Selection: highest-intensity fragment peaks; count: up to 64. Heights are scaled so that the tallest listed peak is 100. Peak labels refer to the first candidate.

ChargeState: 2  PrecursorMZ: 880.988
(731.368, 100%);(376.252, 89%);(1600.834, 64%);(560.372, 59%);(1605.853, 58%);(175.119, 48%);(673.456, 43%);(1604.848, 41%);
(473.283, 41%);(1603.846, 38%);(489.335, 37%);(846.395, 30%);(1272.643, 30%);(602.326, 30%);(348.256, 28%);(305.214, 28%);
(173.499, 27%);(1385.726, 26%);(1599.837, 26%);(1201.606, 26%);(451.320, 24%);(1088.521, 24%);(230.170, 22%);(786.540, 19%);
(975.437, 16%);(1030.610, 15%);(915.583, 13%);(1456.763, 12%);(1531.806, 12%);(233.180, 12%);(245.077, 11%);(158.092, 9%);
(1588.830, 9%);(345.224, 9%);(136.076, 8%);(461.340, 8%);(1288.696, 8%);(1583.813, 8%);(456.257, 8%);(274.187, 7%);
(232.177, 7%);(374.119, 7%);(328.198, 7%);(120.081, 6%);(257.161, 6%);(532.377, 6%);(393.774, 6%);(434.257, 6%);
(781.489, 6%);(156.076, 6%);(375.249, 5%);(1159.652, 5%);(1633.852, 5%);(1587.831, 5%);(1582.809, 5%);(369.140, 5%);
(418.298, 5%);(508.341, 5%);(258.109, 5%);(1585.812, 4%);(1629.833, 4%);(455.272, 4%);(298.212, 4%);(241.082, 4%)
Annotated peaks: y1 +R at 175.119, y2 +V at 274.187, y3 +A at 345.224, y4 +Q at 473.283, y5 +E at 602.326, y6 +E at 731.368, y7 +D at 846.395, y8 +E at 975.437, y9 +L at 1088.521, y10 +L at 1201.606, y11 +A at 1272.643, y12 +L at 1385.726, b1 +[TMTpro]-A at 376.252, b2 +L at 489.335, b3 +A at 560.372, b4 +L at 673.456, b5 +L at 786.540, b6 +E at 915.583, b7 +D at 1030.610, b8 +E at 1159.652, b9 +E at 1288.696, y1-NH3 at 158.092, y2-NH3 at 257.161, y3-NH3 at 328.198, y4-H2O at 455.272, y4-NH3 at 456.257, a1 at 348.256, a2 at 461.340, a3 at 532.377, ED internal at 245.077, EQ internal at 258.109, LAL internal at 298.212, EDE internal at 374.119, cleaved tag at 305.214
Peptide call: [TMTpro]-ALALLEDEEQAVR, very high
Modified residues: a TMTpro tag on the N-terminus; Elemental formula: C70[13C]7H130N18[15N]2O26; Intensity explained: 64%; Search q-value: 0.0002; From protein: Extended synaptotagmin 2 (Esyt2, A0ABK0L8J3); Location: 87-99; Taxon: Rattus norvegicus

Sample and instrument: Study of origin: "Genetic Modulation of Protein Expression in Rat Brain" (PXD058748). The sample was sourced from Rattus norvegicus. The sample: material: whole brain. For digestion, trypsin was used. Instrument and fragmentation method: Orbitrap Fusion, HCD.